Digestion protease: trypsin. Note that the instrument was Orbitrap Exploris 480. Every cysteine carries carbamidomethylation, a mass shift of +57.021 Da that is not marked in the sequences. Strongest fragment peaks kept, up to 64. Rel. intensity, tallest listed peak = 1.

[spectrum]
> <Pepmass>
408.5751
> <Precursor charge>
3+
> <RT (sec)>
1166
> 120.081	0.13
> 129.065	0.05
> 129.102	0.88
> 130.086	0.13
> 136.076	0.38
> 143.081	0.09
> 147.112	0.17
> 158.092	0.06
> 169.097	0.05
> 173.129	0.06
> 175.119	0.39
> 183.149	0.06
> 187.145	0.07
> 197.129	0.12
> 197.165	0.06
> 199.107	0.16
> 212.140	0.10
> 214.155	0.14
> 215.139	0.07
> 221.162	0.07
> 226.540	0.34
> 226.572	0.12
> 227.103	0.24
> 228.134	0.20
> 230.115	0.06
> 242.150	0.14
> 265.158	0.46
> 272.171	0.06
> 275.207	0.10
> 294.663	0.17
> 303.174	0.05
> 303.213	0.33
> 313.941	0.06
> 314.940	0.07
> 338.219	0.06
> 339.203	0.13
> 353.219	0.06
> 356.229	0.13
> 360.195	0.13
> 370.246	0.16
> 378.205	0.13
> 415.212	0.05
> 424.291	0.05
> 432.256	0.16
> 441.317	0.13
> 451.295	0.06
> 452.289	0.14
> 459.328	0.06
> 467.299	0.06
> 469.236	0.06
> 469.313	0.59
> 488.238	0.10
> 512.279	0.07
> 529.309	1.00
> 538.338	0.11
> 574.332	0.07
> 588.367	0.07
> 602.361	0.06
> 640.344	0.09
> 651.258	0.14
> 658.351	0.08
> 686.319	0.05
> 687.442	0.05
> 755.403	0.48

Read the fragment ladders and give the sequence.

Given a precursor m/z of 408.5751 and a charge of 3+, the neutral mass equals 1222.703 Da.

y series, read from the C-terminus, beginning at water plus a proton (19.018):
y1 175.119: +156.101 = R
y2 303.213: +128.094 = K
y3 432.256: +129.043 = E
y4 529.309: +97.053 = P
y5 658.351: +129.042 = E
y6 755.403: +97.052 = P
Gap between the last y ion and the whole peptide (MH+): 468.31 = residues left unassigned

b ions in order from the N-terminus, measured from a proton (1.007):
b? 356.229: +355.222 = residues left unassigned
b? 469.313: +113.084 = L/I

Together the steps give [355.222 Da]LPEPEKR, with each open stretch written as its mass. L is written for L/I.

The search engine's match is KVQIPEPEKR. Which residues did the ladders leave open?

355.222 Da is KVQ, whose residues add up to 355.222.
Peptide mass: 1222.703 Da (calculated).

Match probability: 99%
Peaks accounted for: y1-17 at 158.092 | y1 at 175.119 | PE-28 internal at 199.107 | QI-28 internal at 214.155 | PE internal at 227.103 | VQ internal at 228.134 | QI internal at 242.150 | y4^2 at 265.158 | y2 at 303.213 | b3-18 at 338.219 | b3-17 at 339.203 | b3 at 356.229 | y6^2 at 378.205 | y3 at 432.256 | a4 at 441.317 | b4-17 at 452.289 | b4 at 469.313 | y4-17 at 512.279 | y4 at 529.309 | y5-18 at 640.344 | y5 at 658.351 | y6 at 755.403
Looks chimeric with: KLQPAVEAIKK (3+), giving y1 at 147.112 | y2 at 275.207 | b3 at 370.246 | y4 at 459.328 | b4 at 467.299 | y5 at 588.367 | y6 at 687.442